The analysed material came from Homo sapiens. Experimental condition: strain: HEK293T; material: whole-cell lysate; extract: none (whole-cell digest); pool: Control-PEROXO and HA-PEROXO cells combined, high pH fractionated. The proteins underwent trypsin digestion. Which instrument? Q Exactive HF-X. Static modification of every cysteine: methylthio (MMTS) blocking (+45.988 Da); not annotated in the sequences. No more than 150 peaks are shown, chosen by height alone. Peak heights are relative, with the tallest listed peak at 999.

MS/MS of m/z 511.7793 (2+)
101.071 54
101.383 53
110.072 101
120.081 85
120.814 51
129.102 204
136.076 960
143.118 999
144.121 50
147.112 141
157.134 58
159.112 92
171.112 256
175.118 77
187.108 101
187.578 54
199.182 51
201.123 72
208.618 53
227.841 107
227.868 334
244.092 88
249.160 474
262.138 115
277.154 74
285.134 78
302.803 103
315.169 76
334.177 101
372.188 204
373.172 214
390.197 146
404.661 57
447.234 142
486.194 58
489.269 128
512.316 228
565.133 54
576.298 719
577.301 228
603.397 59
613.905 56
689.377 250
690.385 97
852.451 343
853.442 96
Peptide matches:
1. AVYISVQDK, confident, 99%
Theoretical neutral mass: 1021.5444 Da
Intensity explained: 75%
Cleavages seen: 7 of 8
Observed mass: 1021.544 Da
Matched peaks:
imm Q 101.071
y1-H2O 129.102
imm Y 136.076
a2 143.118
a2 isotope 144.121
y1 147.112
SV-CO internal 159.112
b2 171.112
SV internal 187.108
IS internal 201.123
QD internal 244.092
YI-CO internal 249.160
y2 262.138
YI internal 277.154
b3 334.177
y3-H2O 372.188
y3-NH3 373.172
y3 390.197
y4 489.269
y5 576.298
y5 isotope 577.301
y6 689.377
y6 isotope 690.385
y7 852.451